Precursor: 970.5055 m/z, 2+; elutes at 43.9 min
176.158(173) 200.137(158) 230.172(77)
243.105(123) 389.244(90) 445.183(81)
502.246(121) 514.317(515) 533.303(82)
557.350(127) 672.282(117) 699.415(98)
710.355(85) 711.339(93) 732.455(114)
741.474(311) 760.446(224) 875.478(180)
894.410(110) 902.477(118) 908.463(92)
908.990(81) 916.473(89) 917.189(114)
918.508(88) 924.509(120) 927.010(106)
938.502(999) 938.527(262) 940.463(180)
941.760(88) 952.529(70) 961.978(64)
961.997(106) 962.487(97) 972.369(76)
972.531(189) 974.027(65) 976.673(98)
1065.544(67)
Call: [TMT6plex]-GNIFVDGANISSM[Oxidation]TLR
Match confidence: probable, 90%
Modifications: a TMT 6/10/11-plex tag on the N-terminus and oxidation on M13; Calculated monoisotopic mass: 1939.0036 Da; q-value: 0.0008; Precursor neutral mass: 1938.996 Da
Ions assigned: 389.24 is y3, 514.32 is b3, 710.36 is y6, 732.46 is a5, 760.45 is b5, 875.48 is b6, 938.50 is prec-CH4SO 2+, 962.00 is prec-NH3 2+, 1065.54 is y10

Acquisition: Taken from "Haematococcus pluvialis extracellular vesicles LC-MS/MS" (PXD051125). Sample details: organism: Haematococcus pluvialis; material: extracellular vesicles from culture medium; treatment: high light (350 µmol/m2/s) and sodium acetate (45 mM) stress; extract: exosome protein extraction kit, tryptic peptides; method: TMT labelling, HPLC fractionation, LC-MS/MS. Digestion was done with trypsin.